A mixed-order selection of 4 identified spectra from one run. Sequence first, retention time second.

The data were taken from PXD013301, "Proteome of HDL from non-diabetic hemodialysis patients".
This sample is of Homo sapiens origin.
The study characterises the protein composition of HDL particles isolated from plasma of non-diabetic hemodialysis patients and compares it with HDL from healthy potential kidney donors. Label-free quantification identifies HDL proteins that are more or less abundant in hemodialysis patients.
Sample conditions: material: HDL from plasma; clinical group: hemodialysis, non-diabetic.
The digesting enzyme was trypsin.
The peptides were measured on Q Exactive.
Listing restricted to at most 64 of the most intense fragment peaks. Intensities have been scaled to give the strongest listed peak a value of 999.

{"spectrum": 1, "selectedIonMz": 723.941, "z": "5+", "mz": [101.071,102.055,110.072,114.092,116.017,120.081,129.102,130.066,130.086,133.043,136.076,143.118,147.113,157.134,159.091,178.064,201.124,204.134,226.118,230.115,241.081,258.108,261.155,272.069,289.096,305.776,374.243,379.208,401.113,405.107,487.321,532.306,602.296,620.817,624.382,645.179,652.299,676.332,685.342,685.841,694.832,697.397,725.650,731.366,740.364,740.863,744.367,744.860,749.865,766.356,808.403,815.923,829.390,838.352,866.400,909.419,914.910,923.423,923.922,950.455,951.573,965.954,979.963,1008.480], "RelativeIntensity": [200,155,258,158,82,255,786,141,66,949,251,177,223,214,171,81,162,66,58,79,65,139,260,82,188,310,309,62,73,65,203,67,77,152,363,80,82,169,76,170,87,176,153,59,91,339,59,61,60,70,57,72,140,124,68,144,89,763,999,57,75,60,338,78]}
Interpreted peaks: y1 at 147.11, y2 at 261.16, y3 at 374.24, y4 at 487.32, y5 at 624.38, y8 at 951.57, y10²⁺ at 620.82, y11²⁺ at 685.34, y13²⁺ at 829.39, b4 at 379.21, b8 at 909.42, b9 at 1008.48, b12²⁺ at 694.83, b13²⁺ at 744.37, b15²⁺ at 808.40, b17²⁺ at 923.42, b18²⁺ at 979.96, y1-H2O at 129.10, y1-NH3 at 130.09, y11-H2O²⁺ at 676.33, y12-H2O²⁺ at 740.36, y12-NH3²⁺ at 740.86, b17-NH3²⁺ at 914.91, a2 at 157.13, int. QE-CO at 230.12, int. QE at 258.11, int. C[+57.0215]Q at 289.10, int. C[+57.0215]ED at 405.11, immonium Q at 101.07, immonium E at 102.06, immonium H at 110.07, immonium C(cam) at 133.04, immonium W at 159.09, b17²⁺ isotope at 923.92
Candidate: ALGHC[+57.0215]LQEVWGHVGADDLC[+57.0215]QEC[+57.0215]EDIVHILNK (99%)
Elution time: 43.2 minutes

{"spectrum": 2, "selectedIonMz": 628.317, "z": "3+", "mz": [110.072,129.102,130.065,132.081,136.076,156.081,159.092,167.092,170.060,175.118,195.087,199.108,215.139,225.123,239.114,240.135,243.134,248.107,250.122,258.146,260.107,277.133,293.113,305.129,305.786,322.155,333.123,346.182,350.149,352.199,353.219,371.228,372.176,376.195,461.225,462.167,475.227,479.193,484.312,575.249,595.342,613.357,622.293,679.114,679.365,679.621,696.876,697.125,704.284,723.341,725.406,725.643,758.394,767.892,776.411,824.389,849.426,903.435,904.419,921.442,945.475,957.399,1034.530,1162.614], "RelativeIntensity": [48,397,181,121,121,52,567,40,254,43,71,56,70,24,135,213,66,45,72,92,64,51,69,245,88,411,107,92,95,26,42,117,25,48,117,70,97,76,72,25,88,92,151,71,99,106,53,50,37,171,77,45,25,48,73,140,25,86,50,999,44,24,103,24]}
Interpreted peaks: y1 at 175.12, y3 at 346.18, y4 at 475.23, y5 at 622.29, y6 at 723.34, y7 at 824.39, y8 at 921.44, y8²⁺ at 461.23, y9 at 1034.53, y10 at 1162.61, b2 at 350.15, b3 at 479.19, y8-H2O at 903.44, y8-NH3 at 904.42, y13-H2O²⁺ at 758.39, b7-NH3 at 945.48, a2 at 322.16, int. PT at 199.11, int. EI-CO at 215.14, int. EI-H2O at 225.12, int. EK-H2O at 240.14, int. EI at 243.13, int. EK at 258.15, int. YE at 293.11, int. IEK-H2O at 353.22, int. IEK at 371.23, int. EIE at 372.18, int. IEKI at 484.31, immonium Y at 136.08, immonium W at 159.09
Candidate: WYEIEKIPTTFENGR (99%)
Elution time: 36.1 minutes

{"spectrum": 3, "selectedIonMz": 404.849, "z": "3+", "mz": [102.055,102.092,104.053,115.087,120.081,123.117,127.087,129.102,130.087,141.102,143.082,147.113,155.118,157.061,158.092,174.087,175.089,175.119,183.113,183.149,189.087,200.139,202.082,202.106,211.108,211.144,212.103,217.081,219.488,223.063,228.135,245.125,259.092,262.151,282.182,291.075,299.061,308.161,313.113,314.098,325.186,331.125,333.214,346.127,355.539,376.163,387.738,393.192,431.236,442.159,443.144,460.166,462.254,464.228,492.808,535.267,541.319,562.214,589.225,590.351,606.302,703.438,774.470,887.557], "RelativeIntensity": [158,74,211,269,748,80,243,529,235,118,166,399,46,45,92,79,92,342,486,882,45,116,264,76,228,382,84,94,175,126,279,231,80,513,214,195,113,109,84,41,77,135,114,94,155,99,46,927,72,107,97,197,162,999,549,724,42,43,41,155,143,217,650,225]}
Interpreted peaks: y1 at 175.12, y2 at 262.15, y3 at 393.19, y4 at 464.23, y5 at 535.27, y6 at 606.30, b2 at 202.08, b3 at 331.13, b4 at 460.17, y1-NH3 at 158.09, y2-NH3 at 245.13, y3-NH3 at 376.16, b3-H2O at 313.11, b3-NH3 at 314.10, b4-H2O at 442.16, b4-NH3 at 443.14, b5-H2O at 589.23, a2 at 174.09, int. AA-CO at 115.09, int. AA at 143.08, int. SE-CO at 189.09, int. SE at 217.08, int. EE at 259.09, int. SEE at 346.13, immonium E at 102.06, immonium M at 104.05, immonium F at 120.08
Candidate: NSEEFAAAMSR (99%)
Likely interfering peptide: INPLALKESVK (3+, m/z 404.58): y1 at 147.11, b2 at 228.14, b3 at 325.19, y3 at 333.21, y4 at 462.25, y5 at 590.35, y6 at 703.44, y7 at 774.47, y8 at 887.56
Elution time: 26.8 minutes

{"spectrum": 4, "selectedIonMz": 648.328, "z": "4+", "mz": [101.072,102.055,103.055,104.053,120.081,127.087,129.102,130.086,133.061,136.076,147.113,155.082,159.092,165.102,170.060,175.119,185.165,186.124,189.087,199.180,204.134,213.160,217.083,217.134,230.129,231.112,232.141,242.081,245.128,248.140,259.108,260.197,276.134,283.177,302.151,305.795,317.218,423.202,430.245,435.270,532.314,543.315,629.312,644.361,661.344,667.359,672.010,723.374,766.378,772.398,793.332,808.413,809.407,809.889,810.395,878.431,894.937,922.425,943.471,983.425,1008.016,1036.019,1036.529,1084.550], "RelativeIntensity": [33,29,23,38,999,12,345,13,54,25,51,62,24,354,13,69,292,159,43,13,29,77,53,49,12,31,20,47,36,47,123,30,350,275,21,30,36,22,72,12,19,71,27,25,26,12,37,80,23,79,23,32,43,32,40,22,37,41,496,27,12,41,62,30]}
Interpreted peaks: y1 at 175.12, y3 at 435.27, y5 at 667.36, y12²⁺ at 809.89, y14²⁺ at 894.94, y15²⁺ at 943.47, y15³⁺ at 629.31, y16³⁺ at 672.01, y17²⁺ at 1036.02, y18²⁺ at 1084.55, y18³⁺ at 723.37, y19³⁺ at 772.40, b2 at 276.13, b3 at 423.20, b2-NH3 at 259.11, a2 at 248.14, int. PG-CO at 127.09, int. PG at 155.08, int. GK at 186.12, int. FP-CO at 217.13, int. FP at 245.13, int. PGK at 283.18, int. FPG at 302.15, int. FPGK at 430.25, immonium Q at 101.07, immonium E at 102.06, immonium M at 104.05, immonium F at 120.08, immonium Y at 136.08, y12²⁺ isotope at 810.40, y17²⁺ isotope at 1036.53
Candidate: FQFPGKPGIYTREELC[+57.0215]TMFIR (99%)
Elution time: 38.9 minutes